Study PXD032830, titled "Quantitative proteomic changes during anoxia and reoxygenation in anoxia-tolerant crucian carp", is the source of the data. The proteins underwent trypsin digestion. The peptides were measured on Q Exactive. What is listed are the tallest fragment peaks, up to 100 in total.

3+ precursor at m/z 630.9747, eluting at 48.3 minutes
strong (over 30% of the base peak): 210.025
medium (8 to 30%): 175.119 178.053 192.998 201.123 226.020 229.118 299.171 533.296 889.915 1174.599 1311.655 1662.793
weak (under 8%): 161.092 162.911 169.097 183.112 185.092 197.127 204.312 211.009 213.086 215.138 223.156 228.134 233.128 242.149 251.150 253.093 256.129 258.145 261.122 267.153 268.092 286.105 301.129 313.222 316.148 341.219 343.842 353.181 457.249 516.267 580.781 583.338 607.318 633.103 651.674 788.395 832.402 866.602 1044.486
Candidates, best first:
1. IDSTYHLEQVGDAMRR	fairly confident
Modified residues: none
Elemental formula: C79H127N25O27S
Calculated mass: 1889.9054 Da
Mass error: -1.7 ppm
Matched intensity: 31%
Bond coverage: 7 of 15
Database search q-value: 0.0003
Measured neutral mass: 1889.902 Da
Order taken from the database: I1-D2, T4-Y5, L7-V10, G11-D12, A13-R15
Matched peaks: 1174.599 is y10, 175.119 is y1, 1662.793 is y14, 1311.655 is y11, 229.118 is b2, 533.296 is y4, 201.123 is a2, 788.395 is y13 2+, 1044.486 is y9-NH3, 316.148 is b3, 516.267 is y4-NH3, 353.181 is y6 2+, 267.153 is y4 2+